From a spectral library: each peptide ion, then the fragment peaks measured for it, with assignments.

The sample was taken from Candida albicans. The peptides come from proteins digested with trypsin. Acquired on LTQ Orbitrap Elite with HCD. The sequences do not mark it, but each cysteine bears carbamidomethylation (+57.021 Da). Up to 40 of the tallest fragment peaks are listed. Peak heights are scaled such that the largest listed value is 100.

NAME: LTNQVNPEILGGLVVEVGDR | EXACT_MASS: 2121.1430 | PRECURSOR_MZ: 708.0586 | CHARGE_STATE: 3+
101.072/35.8 "Q immonium"
110.072/17.2
120.082/31.3
129.103/38.6
133.044/19.1
136.076/65.5
143.119/15.2 "int LG-CO"
147.114/23.0
157.135/16.2
171.114/18.8 "int LG"
175.120/65.5 "y1"
185.130/15.9
187.145/15.3 "a2"
199.109/16.5 "int PE-CO"
199.182/62.0 "int IL-CO"
212.104/16.3 "int NP"
215.140/17.6 "b2"
227.104/38.2 "int PE"
227.177/31.6 "int IL"
228.135/30.9 "int QV"
243.110/17.7 "int NQ"
341.148/16.0 "int NPE"
347.170/23.2 "y3"
446.238/38.3 "y4"
457.246/15.8 "b4"
506.275/31.8
556.312/21.6 "b5"
575.283/40.6 "y5"
670.357/36.5 "b6"
674.351/100.0 "y6"
692.341/16.2
773.421/74.2 "y7"
807.368/27.2
849.447/35.1
896.454/37.3 "b8"
943.527/29.0 "y9"
977.515/27.0
1000.549/94.0 "y10"
1009.541/18.8 "b9"
1113.632/32.5 "y11"
Chance of being right: 0.99